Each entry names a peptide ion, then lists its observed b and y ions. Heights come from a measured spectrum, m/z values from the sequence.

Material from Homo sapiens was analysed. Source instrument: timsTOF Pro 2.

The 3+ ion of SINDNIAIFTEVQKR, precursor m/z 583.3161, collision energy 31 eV
1204.705[32] = y_10
1091.621[56] = y_9
1020.584[54] = y_8
907.500[100] = y_7
760.431[73] = y_6
659.878[30] = y_11 2+
659.383[31] = y_5
602.856[94] = y_10 2+
546.314[27] = y_9 2+
530.341[30] = y_4
510.795[49] = y_8 2+
454.253[61] = y_7 2+
431.272[14] = y_3
303.214[12] = y_2

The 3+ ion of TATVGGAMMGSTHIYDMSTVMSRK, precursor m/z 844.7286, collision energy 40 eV
1217.565[20] = y_10
1130.023[48] = y_21 2+
1080.489[48] = y_20 2+
1054.502[62] = y_9
987.949[42] = y_17 2+
856.908[76] = y_15 2+
808.435[100] = y_7
521.286[20] = y_4
470.241[86] = y_8 2+
274.140[70] = b_3

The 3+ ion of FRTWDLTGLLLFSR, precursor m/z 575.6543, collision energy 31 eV
1203.652[39] = b_10
1090.568[46] = b_9
977.484[75] = b_8
906.541[44] = y_8
819.415[19] = b_6
805.493[68] = y_7
706.331[68] = b_5
635.388[44] = y_5
522.303[100] = y_4
410.211[19] = b_6 2+
409.219[46] = y_3

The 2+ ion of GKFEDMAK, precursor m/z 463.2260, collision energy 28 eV
740.328[100] = y_6
708.302[22] = b_6
593.260[31] = y_5
577.262[15] = b_5
464.217[36] = y_4
462.235[7] = b_4
349.190[23] = y_3
218.150[25] = y_2

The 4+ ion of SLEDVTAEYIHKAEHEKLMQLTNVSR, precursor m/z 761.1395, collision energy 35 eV
1655.853[53] = y_14
1386.690[16] = b_12
1258.595[18] = b_11
1249.645[66] = y_21 2+
1199.121[18] = y_20 2+
1163.602[63] = y_19 2+
1099.081[79] = y_18 2+
1061.577[52] = y_9
1017.549[94] = y_17 2+
1008.452[55] = b_9
961.007[92] = y_16 2+
948.493[18] = y_8
892.478[100] = y_15 2+
828.430[16] = y_14 2+
817.453[77] = y_7
792.912[16] = y_13 2+
728.390[82] = y_12 2+
716.346[81] = b_7
689.394[63] = y_6
659.861[63] = y_11 2+
629.801[37] = b_11 2+
576.310[71] = y_5
544.261[19] = b_5
475.262[100] = y_4
445.193[100] = b_4
330.166[32] = b_3
201.123[98] = b_2

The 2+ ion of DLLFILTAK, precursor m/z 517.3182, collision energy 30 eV
805.518[45] = y_7
692.434[53] = y_6
602.355[48] = b_5
545.366[100] = y_5
489.271[10] = b_4
432.282[23] = y_4
342.202[38] = b_3
319.198[37] = y_3
229.118[31] = b_2

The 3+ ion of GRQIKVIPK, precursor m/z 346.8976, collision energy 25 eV
682.436[66] = b_6
583.367[100] = b_5
456.318[15] = y_4
455.272[31] = b_4
398.264[65] = b_7 2+
342.188[35] = b_3
341.722[88] = b_6 2+

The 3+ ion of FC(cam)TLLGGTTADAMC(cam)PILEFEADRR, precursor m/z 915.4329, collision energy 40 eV
1299.111[100] = y_23 2+
1219.096[54] = y_22 2+
1168.572[88] = y_21 2+
1137.525[24] = b_11
1112.030[50] = y_20 2+
1055.488[99] = y_19 2+
1026.978[25] = y_18 2+
1022.498[12] = b_10
998.467[50] = y_17 2+
947.943[62] = y_16 2+
897.419[13] = y_15 2+
850.413[29] = b_8
768.869[12] = y_12 2+
646.327[42] = y_5
635.322[13] = b_5
623.333[37] = y_10 2+
522.238[15] = b_4
518.265[69] = y_8 2+
409.154[71] = b_3
331.220[62] = y_2
308.106[75] = b_2

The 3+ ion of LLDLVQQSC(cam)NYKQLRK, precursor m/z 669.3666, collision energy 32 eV
1452.738[9] = y_11
1324.679[11] = y_10
1196.620[34] = y_9
1109.588[40] = y_8
947.004[62] = y_15 2+
890.462[39] = y_14 2+
835.515[19] = y_6
832.949[45] = y_13 2+
776.407[50] = y_12 2+
726.872[38] = y_11 2+
682.413[24] = b_6
672.452[60] = y_5
662.843[40] = y_10 2+
598.814[20] = y_9 2+
555.298[49] = y_8 2+
554.355[9] = b_5
544.357[32] = y_4
475.283[37] = y_7 2+
455.286[33] = b_4
418.261[41] = y_6 2+
416.298[23] = y_3
342.202[100] = b_3
227.175[63] = b_2

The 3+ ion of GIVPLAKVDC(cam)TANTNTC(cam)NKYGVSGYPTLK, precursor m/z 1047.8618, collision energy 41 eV
1655.842[35] = b_16
1587.784[67] = y_14
1486.236[15] = y_27 2+
1436.702[14] = y_26 2+
1388.176[15] = y_25 2+
1331.634[92] = y_24 2+
1296.115[33] = y_23 2+
1232.602[29] = b_23 2+
1232.068[38] = y_22 2+
1182.533[32] = y_21 2+
765.414[39] = y_7
606.835[100] = y_11 2+
551.355[32] = b_6

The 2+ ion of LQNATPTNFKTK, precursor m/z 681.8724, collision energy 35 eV
1216.632[17] = b_11
1121.595[100] = y_10
1115.584[84] = b_10
1007.552[19] = y_9
936.515[29] = y_8
835.467[64] = y_7
637.367[51] = y_5
528.278[33] = b_5
523.324[73] = y_4
427.230[69] = b_4
376.255[51] = y_3
356.193[83] = b_3
248.160[86] = y_2
242.150[76] = b_2

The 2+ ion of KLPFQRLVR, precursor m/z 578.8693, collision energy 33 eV
1028.636[24] = y_8
982.620[42] = b_8
915.552[100] = y_7
883.551[19] = b_7
818.500[38] = y_6
770.467[5] = b_6
671.431[6] = y_5
614.366[14] = b_5
387.271[57] = y_3
274.187[48] = y_2
242.186[31] = b_2